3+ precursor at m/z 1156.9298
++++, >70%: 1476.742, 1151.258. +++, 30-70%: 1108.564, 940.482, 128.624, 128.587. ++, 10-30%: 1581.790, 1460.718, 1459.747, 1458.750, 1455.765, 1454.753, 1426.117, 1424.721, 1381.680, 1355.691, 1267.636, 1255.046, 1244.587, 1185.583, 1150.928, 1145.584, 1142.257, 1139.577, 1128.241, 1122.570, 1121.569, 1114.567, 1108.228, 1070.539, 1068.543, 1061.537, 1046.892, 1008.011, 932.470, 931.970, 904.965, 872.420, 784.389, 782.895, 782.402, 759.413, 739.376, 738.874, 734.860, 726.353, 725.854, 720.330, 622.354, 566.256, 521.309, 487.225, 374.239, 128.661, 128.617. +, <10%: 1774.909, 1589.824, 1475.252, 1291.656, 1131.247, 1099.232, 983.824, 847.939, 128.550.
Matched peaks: {"374.24": "y3+", "487.23": "b4+", "521.31": "y4+", "622.35": "y5+", "725.85": "b15-H2O++", "726.35": "b15-NH3++", "734.86": "b15++", "738.87": "y12++", "739.38": "y12++ isotope", "759.41": "y6+", "782.40": "b16-H2O++", "782.90": "b16-NH3++", "784.39": "b7+", "847.94": "b17++", "904.97": "b18++", "931.97": "b19-NH3++", "932.47": "b19-NH3++ isotope", "940.48": "b19++", "1046.89": "y29+++", "1068.54": "b10+", "1121.57": "b11-H2O+", "1122.57": "b11-H2O+ isotope", "1139.58": "b11+", "1150.93": "parent-H2O+++", "1151.26": "parent-NH3+++", "1185.58": "b23++", "1267.64": "b13+", "1291.66": "b25++", "1355.69": "b26++", "1381.68": "b14+", "1476.74": "y12+", "1581.79": "b16+", "1589.82": "y13+", "1774.91": "y15+"}
Rank 1: TNDRPSIGNLAGANSLLNALPEEVIQHTFNLK + a sodium ion in place of a proton (+21.982 Da) (site open) (confidence 0.90)
Source protein: Glycinin G2 (GY2, P04405); Protein positions: 426-457; Species: Glycine max; Measured neutral mass: 3467.768 Da

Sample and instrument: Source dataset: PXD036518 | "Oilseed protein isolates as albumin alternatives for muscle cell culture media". Sample details: organism: Glycine max; material: soybean protein isolate; extract: alkaline extraction, acid precipitation, soluble at pH 7.2, ultrafiltration 3 kDa. The protease used was trypsin. The peptide ions were fragmented by HCD; the mass spectrometer was Orbitrap Exploris 480.